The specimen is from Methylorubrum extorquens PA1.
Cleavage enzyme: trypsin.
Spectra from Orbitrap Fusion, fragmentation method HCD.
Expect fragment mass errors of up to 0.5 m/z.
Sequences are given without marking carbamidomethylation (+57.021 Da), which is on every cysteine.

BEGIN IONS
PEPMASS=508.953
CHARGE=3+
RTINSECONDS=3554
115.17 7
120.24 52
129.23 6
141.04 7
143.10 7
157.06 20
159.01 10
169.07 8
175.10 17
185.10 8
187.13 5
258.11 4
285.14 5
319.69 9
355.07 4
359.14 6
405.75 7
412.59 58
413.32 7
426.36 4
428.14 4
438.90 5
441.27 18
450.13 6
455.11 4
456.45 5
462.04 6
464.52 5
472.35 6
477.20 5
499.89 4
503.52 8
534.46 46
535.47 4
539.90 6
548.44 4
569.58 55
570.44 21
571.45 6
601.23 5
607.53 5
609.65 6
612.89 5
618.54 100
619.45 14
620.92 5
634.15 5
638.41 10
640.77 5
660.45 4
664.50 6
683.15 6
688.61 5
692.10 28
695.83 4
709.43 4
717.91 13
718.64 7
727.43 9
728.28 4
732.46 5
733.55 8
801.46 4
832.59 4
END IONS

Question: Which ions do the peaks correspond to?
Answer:
175.10,y_1+ +R
638.41,y_5+
319.69,y_5++
405.75,y_7++ +AT
441.27,y_8++ +A
534.46,y_9++ +W
569.58,y_10++ +A
618.54,y_11++ +P
412.59,y_11+++
692.10,y_12++ +F
727.43,y_13++ +A
143.10,b_2+ +AA
157.06,y_1-H2O+
115.17,a_2+
120.24,immonium F
159.01,immonium W

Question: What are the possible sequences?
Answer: AAFPAWAATPPLRR, 0.99

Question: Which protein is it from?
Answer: methylmalonate-semialdehyde dehydrogenase (CoA acylating) (KEC54_07210, A0AAX3WID3), residues 53 to 66 (other genes whose proteins hold it: 1).

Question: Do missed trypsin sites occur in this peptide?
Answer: Number missed: 1, directly after R13.

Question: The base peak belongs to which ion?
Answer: The ion y_11++ gives the peak at m/z 618.54; it corresponds to the last 11 residues (PAWAATPPLRR), charge 2+.